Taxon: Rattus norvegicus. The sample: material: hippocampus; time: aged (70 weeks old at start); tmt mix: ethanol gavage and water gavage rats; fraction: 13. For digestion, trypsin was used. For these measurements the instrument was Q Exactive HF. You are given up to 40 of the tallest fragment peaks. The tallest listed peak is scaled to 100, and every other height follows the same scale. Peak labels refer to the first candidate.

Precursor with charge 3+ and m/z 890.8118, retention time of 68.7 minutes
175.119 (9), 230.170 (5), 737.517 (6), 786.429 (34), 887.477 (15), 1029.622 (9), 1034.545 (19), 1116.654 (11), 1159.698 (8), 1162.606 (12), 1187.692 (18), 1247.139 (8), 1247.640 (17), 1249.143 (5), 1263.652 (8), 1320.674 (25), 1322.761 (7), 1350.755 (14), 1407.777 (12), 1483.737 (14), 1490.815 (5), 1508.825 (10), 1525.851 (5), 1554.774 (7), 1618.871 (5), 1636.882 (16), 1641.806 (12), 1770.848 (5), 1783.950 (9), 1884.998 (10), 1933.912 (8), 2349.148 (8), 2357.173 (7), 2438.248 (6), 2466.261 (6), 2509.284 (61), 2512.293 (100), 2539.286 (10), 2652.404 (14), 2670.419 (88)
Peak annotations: {"175.119": "y1+", "786.429": "y6+", "887.477": "y7+", "1034.545": "y8+", "1162.606": "y9+", "1263.652": "y10+", "1320.674": "y11+", "1483.737": "y12+", "1554.774": "y13+", "1641.806": "y14+", "1770.848": "y15+", "1933.912": "y16+", "737.517": "b1+", "1029.622": "b3+", "1116.654": "b4+", "1187.692": "b5+", "1350.755": "b6+", "1407.777": "b7+", "1508.825": "b8+", "1636.882": "b9+", "1783.950": "b10+", "1884.998": "b11+", "1490.815": "b8-H2O+", "1618.871": "b9-H2O+", "1159.698": "a5+", "1322.761": "a6+", "2670.419": "p+"}
Call: [TMTpro]-K[TMTpro]YESAYGTQFTPC[Carbamidomethyl]QLLR
Probability: 0.99
Runners-up: none close
Calculated monoisotopic mass: 2669.4133 Da | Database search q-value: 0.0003 | Organism: Rattus norvegicus | Observed mass: 2669.414 Da